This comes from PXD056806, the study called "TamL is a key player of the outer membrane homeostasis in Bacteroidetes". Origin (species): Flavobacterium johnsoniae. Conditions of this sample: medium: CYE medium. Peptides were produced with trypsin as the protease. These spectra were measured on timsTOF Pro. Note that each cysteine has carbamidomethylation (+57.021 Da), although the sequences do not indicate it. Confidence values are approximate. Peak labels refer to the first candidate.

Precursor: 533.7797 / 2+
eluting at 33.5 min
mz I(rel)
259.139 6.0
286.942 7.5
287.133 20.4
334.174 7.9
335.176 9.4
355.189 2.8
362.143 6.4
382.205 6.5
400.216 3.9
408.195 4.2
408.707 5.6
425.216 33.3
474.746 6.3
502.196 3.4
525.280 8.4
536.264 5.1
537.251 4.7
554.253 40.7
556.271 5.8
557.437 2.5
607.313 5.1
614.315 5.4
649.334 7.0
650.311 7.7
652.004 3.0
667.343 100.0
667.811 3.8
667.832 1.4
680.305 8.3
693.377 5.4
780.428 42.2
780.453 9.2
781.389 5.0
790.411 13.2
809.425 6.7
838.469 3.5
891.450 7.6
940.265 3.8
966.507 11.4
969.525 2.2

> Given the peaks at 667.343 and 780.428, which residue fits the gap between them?
The step is 113.085; leucine or isoleucine (L/I) has residue mass 113.084 and matches it.

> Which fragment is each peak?
  259.139 a3
  287.133 b3
  334.174 y5++
  382.205 b4-H2O
  400.216 b4
  408.195 y3-NH3
  425.216 y3
  474.746 y8-NH3++
  554.253 y4
  649.334 y5-H2O
  650.311 y5-NH3
  667.343 y5
  780.428 y6
  891.450 y7-NH3

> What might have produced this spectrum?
{"TGQLLESYR": 0.99}

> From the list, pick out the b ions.
b3 and b4.

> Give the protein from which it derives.
Fjo30 (fjo30, Q5EGM0), residues 142 to 150.